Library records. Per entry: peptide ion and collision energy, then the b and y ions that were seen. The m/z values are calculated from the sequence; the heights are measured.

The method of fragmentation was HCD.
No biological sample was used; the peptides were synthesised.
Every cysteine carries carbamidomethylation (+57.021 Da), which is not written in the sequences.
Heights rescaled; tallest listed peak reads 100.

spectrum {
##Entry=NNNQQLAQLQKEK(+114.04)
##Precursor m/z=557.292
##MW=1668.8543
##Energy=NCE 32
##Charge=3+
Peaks
229.093 -> 23 b2
261.156 -> 30 y1
343.136 -> 19 b3
380.222 -> 9 y5 2+
390.198 -> 13 y2
444.251 -> 5 y6 2+
471.195 -> 31 b4
518.293 -> 71 y3
599.253 -> 95 b5
646.352 -> 60 y4
664.370 -> 10 y10 2+
712.337 -> 34 b6
721.392 -> 4 y11 2+
759.436 -> 100 y5
778.413 -> 13 y12 2+
783.374 -> 21 b7
887.495 -> 37 y6
911.433 -> 11 b8
958.532 -> 38 y7
1071.616 -> 12 y8
}

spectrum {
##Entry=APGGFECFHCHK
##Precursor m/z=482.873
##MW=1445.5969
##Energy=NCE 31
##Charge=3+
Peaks
147.113 -> 9 y1
169.097 -> 9 b2
226.119 -> 2 b3
284.172 -> 8 y2
291.134 -> 2 y4 2+
444.202 -> 15 y3
444.684 -> 5 y6 2+
509.205 -> 7 y7 2+
581.261 -> 13 y4
582.739 -> 10 y8 2+
611.250 -> 17 y9 2+
639.761 -> 100 y10 2+
688.287 -> 16 y11 2+
728.330 -> 9 y5
888.360 -> 10 y6
1017.403 -> 7 y7
}

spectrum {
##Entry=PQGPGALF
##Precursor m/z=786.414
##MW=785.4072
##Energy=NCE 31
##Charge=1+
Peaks
226.119 -> 67 b2
279.170 -> 17 y2
283.140 -> 100 b3
380.193 -> 6 b4
437.214 -> 14 b5
504.282 -> 58 y5
508.251 -> 55 b6
561.303 -> 67 y6
621.336 -> 47 b7
689.362 -> 10 y7
}